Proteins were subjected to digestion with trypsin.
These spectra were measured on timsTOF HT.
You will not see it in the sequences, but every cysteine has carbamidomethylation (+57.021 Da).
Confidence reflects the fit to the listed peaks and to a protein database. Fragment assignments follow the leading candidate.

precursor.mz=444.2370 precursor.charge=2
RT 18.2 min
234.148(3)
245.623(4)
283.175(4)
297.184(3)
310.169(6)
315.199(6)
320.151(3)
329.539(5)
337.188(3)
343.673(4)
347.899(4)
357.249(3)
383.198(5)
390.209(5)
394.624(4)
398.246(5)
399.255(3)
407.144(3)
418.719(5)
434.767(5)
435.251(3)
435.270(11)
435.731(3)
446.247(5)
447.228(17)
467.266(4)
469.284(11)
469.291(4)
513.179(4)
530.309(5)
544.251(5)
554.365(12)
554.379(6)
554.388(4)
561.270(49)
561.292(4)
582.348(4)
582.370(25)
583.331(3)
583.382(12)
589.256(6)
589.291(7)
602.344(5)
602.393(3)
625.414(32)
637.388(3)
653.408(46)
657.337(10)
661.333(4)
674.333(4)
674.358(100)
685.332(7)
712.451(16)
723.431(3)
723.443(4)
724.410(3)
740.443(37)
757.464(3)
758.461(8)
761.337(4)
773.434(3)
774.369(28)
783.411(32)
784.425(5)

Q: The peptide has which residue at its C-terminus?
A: Arginine, written R.

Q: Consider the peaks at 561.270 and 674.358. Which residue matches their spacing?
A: The distance between the peaks is 113.088, which fits the residue mass of leucine or isoleucine (L/I), 113.084.

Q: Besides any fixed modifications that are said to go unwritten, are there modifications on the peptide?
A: None.

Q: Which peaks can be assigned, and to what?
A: 390.209: y3, 435.731: precursor-NH3²⁺, 447.228: y4, 544.251: y5-NH3, 561.270: y5, 657.337: y6-NH3, 674.358: y6, 773.434: y7

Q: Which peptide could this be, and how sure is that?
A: NVLNGTNR
Match confidence: very strong, 98%
Runners-up: n/a
Looks chimeric with: RQLALASK [z=2] - 469.284: b4, 582.370: b5, 653.408: b6, 740.443: b7